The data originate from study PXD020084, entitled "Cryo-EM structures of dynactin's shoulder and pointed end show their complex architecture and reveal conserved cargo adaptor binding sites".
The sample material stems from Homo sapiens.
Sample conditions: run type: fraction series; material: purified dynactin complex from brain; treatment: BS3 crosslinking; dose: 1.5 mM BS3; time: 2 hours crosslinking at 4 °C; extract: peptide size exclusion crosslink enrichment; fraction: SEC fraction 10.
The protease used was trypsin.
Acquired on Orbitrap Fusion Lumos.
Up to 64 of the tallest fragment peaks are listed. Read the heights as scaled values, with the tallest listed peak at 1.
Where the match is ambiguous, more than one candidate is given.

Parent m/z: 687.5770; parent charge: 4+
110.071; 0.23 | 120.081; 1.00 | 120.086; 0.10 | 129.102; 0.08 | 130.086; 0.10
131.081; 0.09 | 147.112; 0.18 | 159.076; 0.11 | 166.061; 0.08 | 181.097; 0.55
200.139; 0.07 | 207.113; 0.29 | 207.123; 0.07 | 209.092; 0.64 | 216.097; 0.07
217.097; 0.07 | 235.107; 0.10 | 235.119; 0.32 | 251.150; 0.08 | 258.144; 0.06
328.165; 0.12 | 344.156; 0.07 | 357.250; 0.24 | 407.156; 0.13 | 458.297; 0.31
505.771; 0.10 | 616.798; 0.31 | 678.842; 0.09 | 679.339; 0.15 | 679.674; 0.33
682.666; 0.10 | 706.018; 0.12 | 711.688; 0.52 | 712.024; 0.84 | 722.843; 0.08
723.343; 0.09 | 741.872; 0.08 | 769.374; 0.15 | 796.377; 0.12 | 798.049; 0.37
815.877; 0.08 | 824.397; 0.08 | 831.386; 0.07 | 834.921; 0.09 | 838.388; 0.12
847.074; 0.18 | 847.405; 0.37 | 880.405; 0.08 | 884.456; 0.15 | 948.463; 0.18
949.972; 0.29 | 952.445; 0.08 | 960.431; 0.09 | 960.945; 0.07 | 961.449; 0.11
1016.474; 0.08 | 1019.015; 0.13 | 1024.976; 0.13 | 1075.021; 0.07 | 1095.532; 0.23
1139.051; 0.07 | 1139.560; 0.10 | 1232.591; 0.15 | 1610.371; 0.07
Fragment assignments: 147.112 (y1 +K) | 357.250 (y3 +PI) | 458.297 (y4 +T) | 948.463 (y9) | 1095.532 (y10 +F) | 1232.591 (y11 +H) | 616.798 (y11 2+) | 741.872 (y13 2+ +HI) | 834.921 (y15 2+ +SV) | 884.456 (y16 2+ +V) | 949.972 (y17 2+ +M) | 679.339 (y18 3+ +H) | 711.688 (y19 3+ +P) | 798.049 (y22 3+ +SGD) | 847.074 (y23 3+ +F) | 209.092 (b2 +[-17.0265]-QP) | 129.102 (y1-H2O) | 130.086 (y1-NH3) | 181.097 (a2) | 328.165 (a3) | 207.113 (int(FS-CO)) | 207.123 (int(PH-CO)) | 217.097 (int(FS-H2O)) | 235.107 (int(FS)) | 235.119 (int(PH)) | 251.150 (int(HI)) | 407.156 (int(FSGD)) | 110.071 (imm(H)) | 120.081 (imm(F)) | 679.674 (y18 3+ isotope) | 712.024 (y19 3+ isotope) | 847.405 (y23 3+ isotope)
Ranked matches:
1. [-17.0265]-QPFSGDPHMVSVHIHFSNSSDTPIK, probability 99%
PTMs: cyclisation to pyroglutamate on the N-terminus | Elemental formula: C122H179N33O38S | Calculated monoisotopic mass: 2746.2809 Da | Explained intensity: 75% | Protein's organism: Homo sapiens | Stretches of unproven order: Q1-P2, S4-D6, S11-V12, H13-I14, S17-D21, P23-I24